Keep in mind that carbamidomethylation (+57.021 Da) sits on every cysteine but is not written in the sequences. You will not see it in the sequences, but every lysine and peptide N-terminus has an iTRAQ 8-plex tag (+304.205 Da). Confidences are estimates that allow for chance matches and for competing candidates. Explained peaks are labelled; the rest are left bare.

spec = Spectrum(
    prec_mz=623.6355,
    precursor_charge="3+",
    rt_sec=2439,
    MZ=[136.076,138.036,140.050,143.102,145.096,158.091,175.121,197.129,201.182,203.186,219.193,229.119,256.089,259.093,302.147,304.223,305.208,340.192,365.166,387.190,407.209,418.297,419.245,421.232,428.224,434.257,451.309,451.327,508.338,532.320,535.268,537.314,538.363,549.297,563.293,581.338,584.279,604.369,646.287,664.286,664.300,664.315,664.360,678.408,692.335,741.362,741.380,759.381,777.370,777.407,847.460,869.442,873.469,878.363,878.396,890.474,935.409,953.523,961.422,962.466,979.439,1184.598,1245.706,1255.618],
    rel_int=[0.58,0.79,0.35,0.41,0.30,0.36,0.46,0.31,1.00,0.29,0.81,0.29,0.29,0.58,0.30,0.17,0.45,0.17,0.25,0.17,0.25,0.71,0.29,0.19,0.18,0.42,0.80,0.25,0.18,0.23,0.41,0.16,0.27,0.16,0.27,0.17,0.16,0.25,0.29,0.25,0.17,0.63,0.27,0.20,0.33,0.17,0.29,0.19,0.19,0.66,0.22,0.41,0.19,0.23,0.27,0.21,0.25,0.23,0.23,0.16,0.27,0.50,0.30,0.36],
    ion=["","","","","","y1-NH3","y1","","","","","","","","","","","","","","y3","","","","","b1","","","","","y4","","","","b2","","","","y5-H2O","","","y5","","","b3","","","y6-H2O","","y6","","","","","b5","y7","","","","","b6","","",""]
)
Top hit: EEEADTLIEQMTR, probability 99%
Monoisotopic mass: 1867.9140 Da
Intensity explained: 24%
Bonds covered: 10 of 12
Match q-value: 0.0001
Measured neutral mass: 1867.885 Da
Residues the ladder does not order: A4-D5, M11-T12

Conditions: The sample originates from Arachis hypogaea. Proteins were subjected to digestion with trypsin. The instrument in this experiment was TripleTOF 5600.